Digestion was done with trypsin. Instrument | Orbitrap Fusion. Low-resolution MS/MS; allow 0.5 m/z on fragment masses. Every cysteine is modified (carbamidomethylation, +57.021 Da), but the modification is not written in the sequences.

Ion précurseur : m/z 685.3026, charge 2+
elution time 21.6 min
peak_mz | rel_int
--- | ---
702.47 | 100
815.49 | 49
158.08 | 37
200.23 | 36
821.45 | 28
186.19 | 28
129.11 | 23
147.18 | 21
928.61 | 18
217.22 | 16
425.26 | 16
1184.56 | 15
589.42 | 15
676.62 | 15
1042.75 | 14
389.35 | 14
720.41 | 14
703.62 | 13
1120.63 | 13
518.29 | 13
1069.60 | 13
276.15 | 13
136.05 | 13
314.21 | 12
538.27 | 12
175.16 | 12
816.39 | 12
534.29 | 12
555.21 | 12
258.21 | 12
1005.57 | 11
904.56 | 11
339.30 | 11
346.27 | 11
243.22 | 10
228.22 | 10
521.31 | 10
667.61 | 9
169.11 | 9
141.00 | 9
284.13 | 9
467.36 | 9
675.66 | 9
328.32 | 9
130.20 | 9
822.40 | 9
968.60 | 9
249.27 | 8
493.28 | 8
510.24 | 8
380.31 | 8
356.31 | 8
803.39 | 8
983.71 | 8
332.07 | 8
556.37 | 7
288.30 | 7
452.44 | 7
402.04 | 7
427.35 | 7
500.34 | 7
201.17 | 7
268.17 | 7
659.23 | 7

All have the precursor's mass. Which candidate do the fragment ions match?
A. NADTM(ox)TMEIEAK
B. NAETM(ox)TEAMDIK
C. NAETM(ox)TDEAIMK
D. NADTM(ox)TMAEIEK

Option D, NADTM(ox)TMAEIEK. Compare the matched b and y ions: 9 for A, 3 for B, 3 for C and 12 for D.

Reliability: 99%
Annotated peaks:
ion	m/z
a(2)	158.08
y(7)	821.45
b(2)	186.19
y(1)-H2O	129.11
y(1)	147.18
y(10)	1184.56
y(5)	589.42
precursor-H2O^2	676.62
y(3)	389.35
y(6)	720.41
y(4)	518.29
y(9)	1069.60
y(2)	276.15
y(2)-H2O	258.21
a(5)	521.31
b(2)-NH3	169.11
b(3)-NH3	284.13
y(7) isotope	822.40
y(8)	968.60
y(7)-H2O	803.39
y(4)-H2O	500.34